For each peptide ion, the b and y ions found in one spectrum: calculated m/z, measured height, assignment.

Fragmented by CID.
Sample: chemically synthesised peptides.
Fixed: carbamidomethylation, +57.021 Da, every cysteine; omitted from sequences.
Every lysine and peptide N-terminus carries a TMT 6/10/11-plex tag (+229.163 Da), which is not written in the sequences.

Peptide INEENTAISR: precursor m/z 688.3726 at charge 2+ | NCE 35
"1033.491","100" <y_9>
"1001.510","63" <b_7>
"586.340","57" <b_3>
"790.405","57" <y_7>
"715.382","53" <b_4>
"661.363","49" <y_6>
"1114.594","42" <b_8>
"343.254","37" <b_1>
"457.297","31" <b_2>
"1201.626","30" <b_9>
"829.425","22" <b_5>
"919.448","20" <y_8>
"930.473","20" <b_6>
"446.272","11" <y_4>
"547.320","11" <y_5>
"262.151","6" <y_2>
"375.235","5" <y_3>

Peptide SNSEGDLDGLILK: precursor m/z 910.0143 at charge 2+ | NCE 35
"772.549","100" <y_5>
"1047.479","89" <b_8>
"819.368","61" <b_6>
"1000.660","42" <y_7>
"489.360","22" <y_2>
"376.276","19" <y_1>
"1330.669","17" <b_11>
"647.320","16" <b_4>
"1217.585","16" <b_10>
"602.444","15" <y_3>
"1172.709","14" <y_9>
"1443.753","13" <b_12>
"887.576","10" <y_6>
"1104.501","8" <b_9>
"932.452","6" <b_7>
"431.245","4" <b_2>
"518.277","4" <b_3>
"1388.783","4" <y_11>
"704.341","3" <b_5>
"715.528","3" <y_4>
"1301.751","3" <y_10>
"1502.826","3" <y_12>
"317.202","2" <b_1>
"1115.687","2" <y_8>

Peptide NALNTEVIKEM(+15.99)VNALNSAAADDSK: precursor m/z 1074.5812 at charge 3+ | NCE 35
"1380.218","100" <b_22²⁺>
"463.308","60" <y_2>
"1322.704","60" <b_21²⁺>
"1001.556","53" <b_14²⁺>
"578.335","47" <y_3>
"993.505","47" <y_8>
"1058.098","47" <b_15²⁺>
"1347.705","40" <y_21²⁺>
"764.399","33" <y_5>
"835.436","33" <y_6>
"909.016","33" <b_12²⁺>
"1107.548","33" <y_9>
"1229.672","33" <b_19²⁺>
"1290.683","33" <y_20²⁺>
"1405.712","33" <y_12>
"721.443","27" <b_9²⁺>
"872.468","27" <b_6>
"906.473","27" <y_7>
"966.037","27" <b_13²⁺>
"1194.154","27" <b_18²⁺>
"1220.632","27" <y_10>
"693.362","20" <y_4>
"785.964","20" <b_10²⁺>
"859.482","20" <b_11²⁺>
"971.536","20" <b_7>
"1265.191","20" <b_20²⁺>
"1291.669","20" <y_11>
"376.276","13" <y_1>
"1084.620","13" <b_8>
"1115.119","13" <b_16²⁺>
"1158.635","13" <b_17²⁺>
"1175.638","13" <y_18²⁺>
"1504.781","13" <y_13>
"344.213","7" <b_1>
"415.250","7" <b_2>
"528.334","7" <b_3>
"642.377","7" <b_4>
"1126.104","7" <y_17²⁺>
"1404.247","7" <y_22²⁺>
"1423.734","7" <b_23²⁺>
"1439.765","7" <y_23²⁺>

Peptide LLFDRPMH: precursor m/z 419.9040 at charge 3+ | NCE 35
"551.818","100" <b_7²⁺>
"156.077","14" <y_1>
"437.771","8" <b_5²⁺>
"718.434","8" <b_4>
"270.639","7" <y_4²⁺>
"456.338","6" <b_2>
"401.687","5" <y_6²⁺>
"343.254","2" <b_1>
"384.170","2" <y_3>
"486.297","2" <b_6²⁺>
"603.407","2" <b_3>
"655.298","2" <y_5>
"458.229","1" <y_7²⁺>
"540.271","1" <y_4>

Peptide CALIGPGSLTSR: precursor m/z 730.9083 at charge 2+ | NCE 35
"774.410","100" <y_8>
"687.406","99" <b_4>
"574.322","95" <b_3>
"887.495","64" <y_9>
"461.238","48" <b_2>
"1000.579","40" <y_10>
"744.428","39" <b_5>
"1071.616","37" <y_11>
"390.201","31" <b_1>
"985.534","11" <b_8>
"1286.698","10" <b_11>
"359.198","9" <y_7²⁺>
"444.251","8" <y_9²⁺>
"898.502","8" <b_7>
"1098.618","7" <b_9>
"620.336","5" <y_6>
"1199.666","5" <b_10>
"476.283","4" <y_4>
"563.315","4" <y_5>
"262.151","2" <y_2>
"363.199","2" <y_3>
"500.793","2" <y_10²⁺>
"536.311","1" <y_11²⁺>
"841.480","1" <b_6>

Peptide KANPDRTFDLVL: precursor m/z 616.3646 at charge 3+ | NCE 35
"808.962","100" <b_10²⁺>
"752.420","69" <b_9²⁺>
"858.496","51" <b_11²⁺>
"492.798","27" <b_5²⁺>
"386.758","18" <b_3²⁺>
"863.499","7" <y_7>
"1075.578","7" <y_9>
"595.314","4" <y_10²⁺>
"772.508","4" <b_3>
"231.170","2" <y_2>
"329.736","2" <b_2²⁺>
"587.428","2" <b_1>
"984.588","2" <b_5>

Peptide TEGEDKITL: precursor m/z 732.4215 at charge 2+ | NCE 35
"761.352","100" <b_5>
"703.492","94" <y_4>
"616.350","80" <b_7²⁺>
"559.808","62" <b_6²⁺>
"666.874","52" <b_8²⁺>
"1004.583","29" <y_7>
"460.260","23" <b_2>
"646.325","16" <b_4>
"818.518","16" <y_5>
"1133.625","13" <y_8>
"331.218","7" <b_1>
"517.282","3" <b_3>
"947.561","3" <y_6>

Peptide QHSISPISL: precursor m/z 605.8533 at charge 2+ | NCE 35
"496.790","100" <b_7²⁺>
"782.436","87" <b_5>
"540.306","72" <b_8²⁺>
"695.404","52" <b_4>
"429.271","36" <y_4>
"516.303","26" <y_5>
"440.248","23" <b_6²⁺>
"391.722","14" <b_5²⁺>
"582.320","10" <b_3>
"495.288","8" <b_2>
"992.573","6" <b_7>
"219.134","3" <y_2>
"358.229","3" <b_1>
"348.206","2" <b_4²⁺>
"716.419","2" <y_7>
"853.478","2" <y_8>
"332.218","1" <y_3>

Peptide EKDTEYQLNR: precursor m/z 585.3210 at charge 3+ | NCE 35
"416.252","100" <b_3²⁺>
"676.859","29" <b_7²⁺>
"923.458","28" <y_7>
"531.298","24" <b_5²⁺>
"790.422","21" <b_9²⁺>
"612.829","12" <b_6²⁺>
"693.368","12" <y_5>
"733.401","10" <b_8²⁺>
"359.213","6" <b_1>
"466.776","5" <b_4²⁺>
"698.375","5" <y_9²⁺>
"822.410","3" <y_6>
"175.119","2" <y_1>
"402.246","2" <y_3>
"530.305","2" <y_4>
"1038.485","2" <y_8>

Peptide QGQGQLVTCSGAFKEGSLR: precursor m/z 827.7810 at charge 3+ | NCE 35
"1062.557","100" <y_18²⁺>
"1025.543","97" <b_15²⁺>
"1154.112","73" <b_18²⁺>
"728.389","66" <b_5>
"432.257","49" <y_4>
"771.401","49" <y_12²⁺>
"841.473","46" <b_6>
"940.541","46" <b_7>
"970.017","46" <y_16²⁺>
"961.022","40" <b_14²⁺>
"543.309","34" <b_3>
"358.229","27" <b_1>
"1097.570","25" <b_17²⁺>
"941.506","24" <y_15²⁺>
"877.477","22" <y_14²⁺>
"720.877","19" <y_11²⁺>
"1065.625","18" <y_7>
"1541.794","18" <y_12>
"1054.054","16" <b_16²⁺>
"568.835","15" <y_8²⁺>
"597.346","15" <y_9²⁺>
"1041.589","15" <b_8>
"415.250","13" <b_2>
"561.299","13" <y_5>
"1193.684","13" <y_9>
"533.316","12" <y_7²⁺>
"600.330","12" <b_4>
"640.862","12" <y_10²⁺>
"918.557","12" <y_6>
"1280.716","12" <y_10>
"1440.747","10" <y_11>
"1034.046","9" <y_17²⁺>
"820.935","7" <y_13²⁺>
"1136.662","7" <y_8>
"459.782","6" <y_6²⁺>
"1640.863","6" <y_13>
"1201.620","4" <b_9>
"1416.710","4" <b_12>
"1563.779","4" <b_13>
"375.235","3" <y_3>
"1288.652","3" <b_10>
"288.203","1" <y_2>
"1345.673","1" <b_11>
"1753.947","1" <y_14>

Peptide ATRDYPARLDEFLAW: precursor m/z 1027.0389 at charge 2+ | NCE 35
"673.383","100" <b_4>
"1380.695","97" <y_11>
"694.878","96" <b_10²⁺>
"924.994","73" <b_14²⁺>
"933.499","40" <b_6>
"889.475","20" <b_13²⁺>
"759.399","15" <b_11²⁺>
"1004.536","14" <b_7>
"1217.631","14" <y_10>
"558.356","12" <b_3>
"580.822","12" <b_8²⁺>
"836.446","10" <b_5>
"1495.722","10" <y_12>
"832.933","8" <b_12²⁺>
"402.255","6" <b_2>
"637.364","6" <b_9²⁺>
"665.329","4" <y_5>
"876.939","4" <y_14²⁺>
"560.793","3" <y_9²⁺>
"1049.542","3" <y_8>
"1120.579","3" <y_9>
"1651.823","3" <y_13>
"301.207","2" <b_1>
"536.287","2" <y_4>
"826.415","2" <y_13²⁺>
"1160.637","2" <b_8>
"1388.748","2" <b_10>
"893.440","1" <y_7>
"1273.721","1" <b_9>

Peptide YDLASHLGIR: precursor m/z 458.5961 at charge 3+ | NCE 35
"508.260","100" <b_2>
"345.224","98" <y_3>
"433.764","66" <y_8²⁺>
"298.187","54" <y_5²⁺>
"779.414","50" <b_5>
"692.382","46" <b_4>
"341.703","45" <y_6²⁺>
"621.345","39" <b_3>
"682.399","31" <y_6>
"595.367","29" <y_5>
"515.282","19" <b_7²⁺>
"543.793","19" <b_8²⁺>
"175.119","17" <y_1>
"377.222","9" <y_7²⁺>
"600.335","8" <b_9²⁺>
"753.437","5" <y_7>
"288.203","4" <y_2>
"393.234","2" <b_1>
"458.309","2" <y_4>
"916.473","2" <b_6>
"491.277","1" <y_9²⁺>

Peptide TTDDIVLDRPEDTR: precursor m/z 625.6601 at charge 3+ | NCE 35
"800.407","100" <b_12²⁺>
"276.167","20" <y_2>
"607.330","4" <y_10²⁺>
"662.319","4" <b_4>
"387.199","2" <y_6²⁺>
"547.292","2" <b_3>
"1102.583","2" <b_8>
"664.844","1" <y_11²⁺>
"742.893","1" <b_11²⁺>